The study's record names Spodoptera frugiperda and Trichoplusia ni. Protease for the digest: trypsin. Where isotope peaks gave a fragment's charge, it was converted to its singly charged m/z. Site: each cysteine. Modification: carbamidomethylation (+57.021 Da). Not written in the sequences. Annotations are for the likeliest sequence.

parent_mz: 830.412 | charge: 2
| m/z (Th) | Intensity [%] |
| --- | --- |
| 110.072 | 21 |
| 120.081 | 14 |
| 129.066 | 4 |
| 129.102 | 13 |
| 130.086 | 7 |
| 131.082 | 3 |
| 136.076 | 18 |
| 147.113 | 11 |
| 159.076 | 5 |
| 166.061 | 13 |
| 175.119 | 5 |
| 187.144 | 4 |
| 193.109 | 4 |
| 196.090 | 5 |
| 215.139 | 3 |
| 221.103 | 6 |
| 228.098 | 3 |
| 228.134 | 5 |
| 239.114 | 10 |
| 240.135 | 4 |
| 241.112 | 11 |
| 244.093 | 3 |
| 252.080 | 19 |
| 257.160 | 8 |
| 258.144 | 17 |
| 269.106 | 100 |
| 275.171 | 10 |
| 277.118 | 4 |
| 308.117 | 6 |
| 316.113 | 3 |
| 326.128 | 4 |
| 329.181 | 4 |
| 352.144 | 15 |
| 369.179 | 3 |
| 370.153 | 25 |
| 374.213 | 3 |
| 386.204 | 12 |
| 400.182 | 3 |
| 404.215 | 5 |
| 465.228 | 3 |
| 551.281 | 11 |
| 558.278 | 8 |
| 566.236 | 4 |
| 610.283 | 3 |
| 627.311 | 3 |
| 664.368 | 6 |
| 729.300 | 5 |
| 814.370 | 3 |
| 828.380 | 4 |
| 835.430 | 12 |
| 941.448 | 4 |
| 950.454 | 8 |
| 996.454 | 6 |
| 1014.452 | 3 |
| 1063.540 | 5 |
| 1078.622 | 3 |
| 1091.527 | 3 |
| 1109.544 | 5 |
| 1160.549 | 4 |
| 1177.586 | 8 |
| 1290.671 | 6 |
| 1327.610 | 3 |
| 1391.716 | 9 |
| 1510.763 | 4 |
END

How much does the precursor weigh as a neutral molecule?
The calculation (m/z − 1.00728) × 2 returns 1658.809 Da.

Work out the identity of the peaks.
269.106 (b(2)), 370.153 (b(3)), 110.072 (imm H), 258.144 (y(2)-NH3), 352.144 (b(3)-H2O), 120.081 (imm F), 129.102 (y(1)-H2O), 835.430 (y(7)), 386.204 (y(3)-H2O), 241.112 (a(2)), 551.281 (y(4)), 147.113 (y(1)), 239.114 (internal-HT), 275.171 (y(2)), 1391.716 (y(12)), 1177.586 (y(10)), 257.160 (y(2)-H2O), 950.454 (y(8)), 130.086 (y(1)-NH3), 996.454 (b(9)), 221.103 (internal-HT-H2O), 664.368 (y(5)), 1290.671 (y(11)), 404.215 (y(3)), 1109.544 (b(10)), 228.134 (internal-IN), 1063.540 (y(9)), 329.181 (internal-TIN), 277.118 (internal-FE), 1160.549 (y(10)-NH3), 187.144 (internal-TI-CO), 1510.763 (y(13)-H2O), 400.182 (internal-NLDG), 465.228 (b(4)-H2O), 1091.527 (b(10)-H2O), 215.139 (internal-TI)

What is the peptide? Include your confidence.
MHTINLDGNLFEQK
Match confidence: 99%

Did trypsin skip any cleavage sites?
It has none.